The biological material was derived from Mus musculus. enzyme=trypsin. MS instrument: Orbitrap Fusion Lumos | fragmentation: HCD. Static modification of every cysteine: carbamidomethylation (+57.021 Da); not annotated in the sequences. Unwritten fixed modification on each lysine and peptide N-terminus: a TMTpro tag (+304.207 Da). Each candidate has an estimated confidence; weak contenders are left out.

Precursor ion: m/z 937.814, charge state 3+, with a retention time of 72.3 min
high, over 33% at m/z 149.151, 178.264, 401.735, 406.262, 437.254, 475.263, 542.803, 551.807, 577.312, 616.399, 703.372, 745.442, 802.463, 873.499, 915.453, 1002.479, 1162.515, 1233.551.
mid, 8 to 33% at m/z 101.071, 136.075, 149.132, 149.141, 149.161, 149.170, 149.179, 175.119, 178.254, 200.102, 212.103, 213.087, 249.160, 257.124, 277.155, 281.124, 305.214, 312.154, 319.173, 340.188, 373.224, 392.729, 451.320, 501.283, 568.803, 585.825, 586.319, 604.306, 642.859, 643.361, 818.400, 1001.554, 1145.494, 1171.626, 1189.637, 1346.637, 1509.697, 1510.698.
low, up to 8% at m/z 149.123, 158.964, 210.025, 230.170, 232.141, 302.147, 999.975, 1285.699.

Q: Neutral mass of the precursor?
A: 2810.420 Da, obtained as 3 × (m/z − 1.00728).

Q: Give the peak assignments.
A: [(175.119, "y1"), (232.141, "y2"), (319.173, "y3"), (475.263, "y5"), (604.306, "y6"), (703.372, "y7"), (818.400, "y8"), (915.453, "y9"), (1002.479, "y10"), (1162.515, "y11"), (1233.551, "y12"), (1346.637, "y13"), (1509.697, "y14"), (406.262, "b1"), (616.399, "b3"), (745.442, "b4"), (802.463, "b5"), (873.499, "b6"), (1001.554, "b7"), (1189.637, "b9"), (302.147, "y3-NH3"), (1145.494, "y11-NH3"), (1171.626, "b9-H2O"), (1285.699, "b10-NH3"), (200.102, "int AQ"), (213.087, "int PD"), (249.160, "int IY-CO"), (257.124, "int GAQ"), (277.155, "int IY"), (312.154, "int PDV"), (340.188, "int PLE"), (101.071, "immonium Q"), (136.075, "immonium Y"), (305.214, "intact tag"), (1510.698, "y14 iso1")]

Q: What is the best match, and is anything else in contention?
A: TPLEGAQTSIYLACSPDVEGVSGR, probability 99%

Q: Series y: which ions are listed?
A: y1, y2, y3, y5, y6, y7, y8, y9, y10, y11, y12, y13 and y14.

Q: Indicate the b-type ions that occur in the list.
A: b1, b3, b4, b5, b6, b7 and b9.